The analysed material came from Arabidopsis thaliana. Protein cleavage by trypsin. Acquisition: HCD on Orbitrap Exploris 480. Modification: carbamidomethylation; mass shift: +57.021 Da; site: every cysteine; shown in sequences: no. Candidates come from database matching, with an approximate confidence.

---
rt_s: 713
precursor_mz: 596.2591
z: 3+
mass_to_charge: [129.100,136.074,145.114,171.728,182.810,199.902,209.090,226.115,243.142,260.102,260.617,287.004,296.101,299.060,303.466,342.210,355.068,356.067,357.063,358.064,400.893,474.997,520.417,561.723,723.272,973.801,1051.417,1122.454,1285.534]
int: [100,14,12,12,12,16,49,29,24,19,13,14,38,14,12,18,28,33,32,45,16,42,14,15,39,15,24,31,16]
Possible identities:
#1 NKVCYADCDRPTCK (0.90)
Precursor mass error: -2.3 ppm; Explained intensity: 37%; Measured neutral mass: 1785.755 Da; Order taken from the database: N1-K2, C4-Y5, D7-K14
Fragment assignments: y1-H2O 129.10; y11 2+ 723.27; y9 1122.45; b2-NH3 226.12; b2 243.14; y8 1051.42; b3 342.21; Imm-Y 136.07